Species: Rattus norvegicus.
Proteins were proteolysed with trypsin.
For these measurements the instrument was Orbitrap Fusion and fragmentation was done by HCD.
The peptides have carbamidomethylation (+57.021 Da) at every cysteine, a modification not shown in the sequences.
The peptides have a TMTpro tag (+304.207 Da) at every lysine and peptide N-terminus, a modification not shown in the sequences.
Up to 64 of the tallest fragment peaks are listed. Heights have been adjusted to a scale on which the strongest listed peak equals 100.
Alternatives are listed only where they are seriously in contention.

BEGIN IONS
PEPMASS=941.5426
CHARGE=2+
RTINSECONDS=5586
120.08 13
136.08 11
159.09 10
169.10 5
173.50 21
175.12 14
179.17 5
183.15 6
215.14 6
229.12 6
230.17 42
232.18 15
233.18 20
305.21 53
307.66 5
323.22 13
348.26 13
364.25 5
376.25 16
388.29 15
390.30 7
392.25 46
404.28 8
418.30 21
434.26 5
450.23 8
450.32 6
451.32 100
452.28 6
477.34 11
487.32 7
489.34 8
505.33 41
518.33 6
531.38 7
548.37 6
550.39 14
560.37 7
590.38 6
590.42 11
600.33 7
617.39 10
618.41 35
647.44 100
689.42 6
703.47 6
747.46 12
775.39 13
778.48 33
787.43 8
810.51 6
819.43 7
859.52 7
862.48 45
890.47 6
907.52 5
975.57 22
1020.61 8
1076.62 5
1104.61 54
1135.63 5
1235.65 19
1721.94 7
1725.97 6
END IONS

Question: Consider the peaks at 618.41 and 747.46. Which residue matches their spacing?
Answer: The separation is 129.05, consistent with glutamate (E) at residue mass 129.04.

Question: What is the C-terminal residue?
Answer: Lysine [K].

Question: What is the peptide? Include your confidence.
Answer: SLIEDLEMPVK (confidence 0.99)

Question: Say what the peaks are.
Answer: 229.12 = int DL, 305.21 = tag ion, 364.25 = a1, 392.25 = b1, 451.32 = y1, 477.34 = a2, 487.32 = b2-H2O, 505.33 = b2, 550.39 = y2, 590.42 = a3, 618.41 = b3, 647.44 = y3, 747.46 = b4, 778.48 = y4, 862.48 = b5, 907.52 = y5, 975.57 = b6, 1020.61 = y6, 1076.62 = a7, 1104.61 = b7, 1135.63 = y7, 1235.65 = b8

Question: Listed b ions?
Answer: b1, b2, b3, b4, b5, b6, b7 and b8.

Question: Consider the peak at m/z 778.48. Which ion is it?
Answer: The peak at m/z 778.48 belongs to y4, i.e. the last 4 residues (MPVK), charge 1+.